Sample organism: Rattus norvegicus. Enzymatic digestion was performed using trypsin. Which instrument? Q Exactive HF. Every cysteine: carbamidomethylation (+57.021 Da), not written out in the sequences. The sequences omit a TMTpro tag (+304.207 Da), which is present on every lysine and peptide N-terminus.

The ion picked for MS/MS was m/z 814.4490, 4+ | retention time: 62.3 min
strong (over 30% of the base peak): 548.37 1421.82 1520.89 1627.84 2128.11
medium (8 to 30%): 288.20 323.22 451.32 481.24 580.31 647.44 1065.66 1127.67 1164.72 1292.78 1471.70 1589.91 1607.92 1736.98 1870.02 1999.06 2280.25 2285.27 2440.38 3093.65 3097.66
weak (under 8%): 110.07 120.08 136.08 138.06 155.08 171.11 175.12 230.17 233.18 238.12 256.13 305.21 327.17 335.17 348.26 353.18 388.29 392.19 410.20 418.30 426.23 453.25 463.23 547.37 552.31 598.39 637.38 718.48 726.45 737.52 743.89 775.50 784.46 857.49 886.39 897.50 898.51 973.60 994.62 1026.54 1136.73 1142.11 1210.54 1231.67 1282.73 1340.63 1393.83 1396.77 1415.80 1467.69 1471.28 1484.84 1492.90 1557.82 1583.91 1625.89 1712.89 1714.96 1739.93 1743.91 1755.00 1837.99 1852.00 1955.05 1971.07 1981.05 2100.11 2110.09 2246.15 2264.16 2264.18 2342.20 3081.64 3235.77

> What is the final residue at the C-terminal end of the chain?
Lysine (K).

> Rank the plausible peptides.
KQEAVQEVSFDEEPGPTGAVPK (99%)

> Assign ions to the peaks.
548.37 is y2; 1421.82 is b7; 2128.11 is b13; 1520.89 is b8; 1870.02 is b11; 1999.06 is b12; 1607.92 is b9; 1127.67 is y9; 1164.72 is b5; 451.32 is y1; 1292.78 is b6; 1589.91 is b9-H2O; 481.24 is PGPTGA internal; 1736.98 is b10-H2O; 1065.66 is b4; 647.44 is y3; 2110.09 is b13-H2O; 305.21 is cleaved tag; 775.50 is y5; 327.17 is PTGA internal; 1393.83 is a7; 120.08 is immonium F; 2100.11 is a13; 994.62 is b3; 973.60 is y7; 1971.07 is a12; 353.18 is PGPT internal; 155.08 is PG internal; 238.12 is GPT-H2O internal; 2264.18 is b15-H2O; 410.20 is PGPTG internal; 1852.00 is b11-H2O; 737.52 is b1; 1492.90 is a8; 1981.05 is b12-H2O; 718.48 is y4; 426.23 is PTGAV internal; 256.13 is GPT internal; 1136.73 is a5; 171.11 is AV internal; 1755.00 is b10

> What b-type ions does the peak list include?
b1, b3, b4, b5, b6, b7, b8, b9, b10, b11, b12 and b13.

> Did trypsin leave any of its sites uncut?
The enzyme failed to cut after K1, giving a count of 1.

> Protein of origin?
non-specific serine/threonine protein kinase (Mast3, A0A8I6A5R8), residues 1290 to 1311.